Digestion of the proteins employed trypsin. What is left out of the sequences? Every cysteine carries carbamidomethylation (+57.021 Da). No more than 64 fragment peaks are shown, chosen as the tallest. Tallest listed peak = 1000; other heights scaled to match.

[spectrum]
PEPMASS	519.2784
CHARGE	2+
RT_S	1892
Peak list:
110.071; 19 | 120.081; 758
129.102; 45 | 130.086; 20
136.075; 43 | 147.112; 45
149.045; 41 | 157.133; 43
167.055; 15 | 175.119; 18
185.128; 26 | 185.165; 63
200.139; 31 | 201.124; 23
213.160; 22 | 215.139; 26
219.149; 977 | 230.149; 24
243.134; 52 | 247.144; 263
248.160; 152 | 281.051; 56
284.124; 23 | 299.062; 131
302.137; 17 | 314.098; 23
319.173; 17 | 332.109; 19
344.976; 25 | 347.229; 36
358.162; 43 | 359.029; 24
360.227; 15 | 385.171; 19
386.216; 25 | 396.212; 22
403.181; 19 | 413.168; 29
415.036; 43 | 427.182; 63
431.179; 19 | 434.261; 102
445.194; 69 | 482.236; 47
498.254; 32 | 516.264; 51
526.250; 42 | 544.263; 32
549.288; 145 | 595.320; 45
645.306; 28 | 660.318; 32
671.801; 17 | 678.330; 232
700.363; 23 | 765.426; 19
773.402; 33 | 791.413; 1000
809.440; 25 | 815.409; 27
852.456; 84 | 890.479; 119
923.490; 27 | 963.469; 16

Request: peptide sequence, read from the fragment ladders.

The neutral mass of the precursor (m/z 519.2784, 2+) is 1036.542 Da.

From a start of water plus a proton (19.018), the y ions read from the C-terminal end:
y1 147.112: +128.094 = K
y2 248.160: +101.048 = T
y3 347.229: +99.069 = V
y4 434.261: +87.032 = S
y5 549.288: +115.027 = D
y6 678.330: +129.042 = E
y7 791.413: +113.083 = L/I
y8 890.479: +99.066 = V
From the last y ion to the intact peptide (MH+): 147.07 = F

b ions read from the N-terminal end; the starting point is a proton (1.007):
b2 247.144: +246.137 = possibly F + V (order not shown)
b3 360.227: +113.083 = L/I

FVLEDSVTK, calculated mass 1036.544 Da, is the peptide that was matched. The mass differences alone cannot distinguish L from I.

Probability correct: 99%
Identified fragments:
m/z 147.112: y1
m/z 248.160: y2
m/z 347.229: y3
m/z 434.261: y4
m/z 549.288: y5
m/z 678.330: y6
m/z 791.413: y7
m/z 396.212: y7^2
m/z 890.479: y8
m/z 247.144: b2
m/z 360.227: b3
m/z 129.102: y1-H2O
m/z 130.086: y1-NH3
m/z 230.149: y2-H2O
m/z 660.318: y6-H2O
m/z 773.402: y7-H2O
m/z 219.149: a2
m/z 185.165: int VL-CO
m/z 201.124: int VT
m/z 213.160: int VL
m/z 215.139: int LE-CO
m/z 243.134: int LE
m/z 284.124: int DSV-H2O
m/z 302.137: int DSV
m/z 314.098: int EDS-H2O
m/z 332.109: int EDS
m/z 358.162: int LED
m/z 403.181: int DSVT
m/z 431.179: int EDSV
m/z 445.194: int LEDS
m/z 120.081: F immonium